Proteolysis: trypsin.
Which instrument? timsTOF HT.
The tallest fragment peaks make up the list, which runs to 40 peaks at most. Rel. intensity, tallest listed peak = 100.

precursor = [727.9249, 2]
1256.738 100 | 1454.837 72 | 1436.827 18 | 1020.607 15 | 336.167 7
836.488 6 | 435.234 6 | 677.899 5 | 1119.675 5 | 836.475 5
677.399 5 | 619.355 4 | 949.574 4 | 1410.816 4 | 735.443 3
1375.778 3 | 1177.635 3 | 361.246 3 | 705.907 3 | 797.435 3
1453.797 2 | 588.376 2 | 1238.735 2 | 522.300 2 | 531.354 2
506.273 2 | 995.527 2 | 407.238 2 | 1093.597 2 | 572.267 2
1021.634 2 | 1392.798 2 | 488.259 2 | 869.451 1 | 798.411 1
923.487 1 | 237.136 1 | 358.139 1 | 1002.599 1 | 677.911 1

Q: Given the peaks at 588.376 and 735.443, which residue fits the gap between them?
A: The gap amounts to 147.067; the matching residue is phenylalanine (F) at residue mass 147.068.

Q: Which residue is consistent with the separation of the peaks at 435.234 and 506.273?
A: A gap of 71.039 fits alanine (A), residue mass 71.037.

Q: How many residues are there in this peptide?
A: 14 amino acid residues.

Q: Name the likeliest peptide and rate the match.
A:
1. TPHVALTFGAVTLK [secure]

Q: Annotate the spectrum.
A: y12 (1256.738), precursor (1454.837), y10 (1020.607), b3 (336.167), y8 (836.488), b4 (435.234), y13^2+ isotope (677.899), y11 (1119.675), y13^2+ (677.399), b6 (619.355), y9 (949.574), y7 (735.443), b12-H2O (1177.635), y3 (361.246), y6 (588.376), y12-H2O (1238.735), y5 (531.354), b5 (506.273), b10 (995.527), a4 (407.238), b5-H2O (488.259), int(HV) (237.136), y10-H2O (1002.599)